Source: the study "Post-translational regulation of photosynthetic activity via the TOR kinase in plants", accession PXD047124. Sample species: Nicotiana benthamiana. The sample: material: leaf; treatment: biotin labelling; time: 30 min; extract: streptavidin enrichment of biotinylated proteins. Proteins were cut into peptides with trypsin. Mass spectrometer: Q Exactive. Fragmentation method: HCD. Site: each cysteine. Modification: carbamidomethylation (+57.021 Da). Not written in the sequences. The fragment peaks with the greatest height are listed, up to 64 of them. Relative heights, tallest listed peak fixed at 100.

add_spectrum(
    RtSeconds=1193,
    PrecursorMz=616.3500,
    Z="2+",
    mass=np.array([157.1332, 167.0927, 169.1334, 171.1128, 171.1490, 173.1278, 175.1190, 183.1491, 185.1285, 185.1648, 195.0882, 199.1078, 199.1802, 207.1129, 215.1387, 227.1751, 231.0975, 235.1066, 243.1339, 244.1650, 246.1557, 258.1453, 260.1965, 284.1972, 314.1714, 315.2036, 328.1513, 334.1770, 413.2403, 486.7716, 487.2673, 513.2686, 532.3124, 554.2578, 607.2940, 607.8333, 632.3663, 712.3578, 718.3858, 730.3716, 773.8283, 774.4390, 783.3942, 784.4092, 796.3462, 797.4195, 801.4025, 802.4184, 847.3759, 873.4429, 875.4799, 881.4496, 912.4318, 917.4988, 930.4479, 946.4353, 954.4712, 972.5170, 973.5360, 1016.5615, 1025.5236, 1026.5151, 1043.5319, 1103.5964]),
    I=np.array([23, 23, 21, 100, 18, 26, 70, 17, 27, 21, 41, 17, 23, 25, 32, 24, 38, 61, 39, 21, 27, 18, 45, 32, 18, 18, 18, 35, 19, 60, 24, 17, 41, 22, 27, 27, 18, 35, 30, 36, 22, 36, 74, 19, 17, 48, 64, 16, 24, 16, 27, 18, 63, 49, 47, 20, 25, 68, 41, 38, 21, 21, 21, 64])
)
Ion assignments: {"y2": 260.1965, "y6": 632.3663, "y9": 917.4988, "y10": 1016.5615, "y11": 1103.5964, "b3": 315.2036, "b10": 972.5170, "b2-NH3": 199.1078, "b10-H2O": 954.4712, "p-NH3(2+)": 607.8333}
Possible sequences:
1. KSVGDLTAAELK (0.90)
PTMs: none | Formula: C53H94N14O19 | Theoretical neutral mass: 1230.6820 Da | Precursor error: +2.8 ppm | Observed mass: 1230.685 Da